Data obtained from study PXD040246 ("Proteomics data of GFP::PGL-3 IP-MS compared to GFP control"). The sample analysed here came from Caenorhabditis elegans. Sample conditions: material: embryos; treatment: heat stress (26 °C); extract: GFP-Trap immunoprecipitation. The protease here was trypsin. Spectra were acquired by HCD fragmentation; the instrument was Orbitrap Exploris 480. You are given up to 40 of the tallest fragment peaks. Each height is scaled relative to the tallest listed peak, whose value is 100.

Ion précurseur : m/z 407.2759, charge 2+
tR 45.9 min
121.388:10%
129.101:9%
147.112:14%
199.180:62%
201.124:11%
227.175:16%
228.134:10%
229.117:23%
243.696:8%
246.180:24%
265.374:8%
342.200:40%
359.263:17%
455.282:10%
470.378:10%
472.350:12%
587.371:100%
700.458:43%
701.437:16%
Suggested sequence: LLDLLVK
Posterior probability: 70%
Other contenders: LLDILVK - 20%; LIDLIVK - 5%
Leucine and isoleucine cannot be told apart here.
Precursor neutral mass: 812.537 Da
Peak labels under the best match: 147.11 [y1]; 246.18 [y2]; 359.26 [y3]; 472.35 [y4]; 587.37 [y5]; 700.46 [y6]; 227.18 [b2]; 342.20 [b3]; 455.28 [b4]; 129.10 [y1-H2O]; 199.18 [a2]; 201.12 [LD-CO internal]; 229.12 [LD internal]